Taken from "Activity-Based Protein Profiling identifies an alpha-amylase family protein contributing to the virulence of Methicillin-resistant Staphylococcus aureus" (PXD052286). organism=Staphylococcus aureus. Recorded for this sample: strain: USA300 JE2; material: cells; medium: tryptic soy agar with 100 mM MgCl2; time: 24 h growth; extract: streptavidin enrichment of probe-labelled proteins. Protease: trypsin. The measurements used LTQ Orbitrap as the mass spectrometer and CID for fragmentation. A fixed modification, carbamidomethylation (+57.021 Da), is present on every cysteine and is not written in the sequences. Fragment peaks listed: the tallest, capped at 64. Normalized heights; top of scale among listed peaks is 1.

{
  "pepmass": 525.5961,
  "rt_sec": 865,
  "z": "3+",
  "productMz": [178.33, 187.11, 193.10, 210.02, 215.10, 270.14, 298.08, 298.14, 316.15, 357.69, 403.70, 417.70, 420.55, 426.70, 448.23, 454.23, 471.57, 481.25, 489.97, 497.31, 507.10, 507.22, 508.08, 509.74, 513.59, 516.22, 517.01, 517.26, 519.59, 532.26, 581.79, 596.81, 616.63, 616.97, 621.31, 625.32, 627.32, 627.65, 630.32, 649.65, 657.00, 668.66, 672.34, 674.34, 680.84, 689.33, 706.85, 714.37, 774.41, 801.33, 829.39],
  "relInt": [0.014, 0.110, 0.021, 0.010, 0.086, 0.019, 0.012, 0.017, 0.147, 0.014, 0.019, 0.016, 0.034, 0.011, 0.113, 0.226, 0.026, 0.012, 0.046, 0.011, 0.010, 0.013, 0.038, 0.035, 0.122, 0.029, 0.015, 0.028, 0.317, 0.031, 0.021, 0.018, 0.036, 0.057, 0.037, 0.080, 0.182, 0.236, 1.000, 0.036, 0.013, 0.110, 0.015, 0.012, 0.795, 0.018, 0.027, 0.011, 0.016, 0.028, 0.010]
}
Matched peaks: 714.37 is y6; 357.69 is y6++; 829.39 is y7 +N(deam); 532.26 is y9++ +PH; 581.79 is y10++ +V; 630.32 is y11++ +P; 420.55 is y11+++; 680.84 is y12++ +T; 454.23 is y12+++; 215.10 is b2 +DV; 316.15 is b3 +T; 672.34 is y12-NH3++; 298.14 is b3-H2O; 187.11 is a2; 519.59 is prec-H2O+++
Proposed peptide: DVTPVPHN(deam)GCRPPK
Posterior probability: 90%
Theoretical neutral mass: 1573.7671 Da | Mass error: -0.4 ppm | Backbone bonds with an ion: 6 of 13 | Protein: Small ribosomal subunit protein uS11 (rpsK, P66356) | Organism: Staphylococcus aureus | Order not shown by the fragments: D1-V2, P6-H7, G9-K14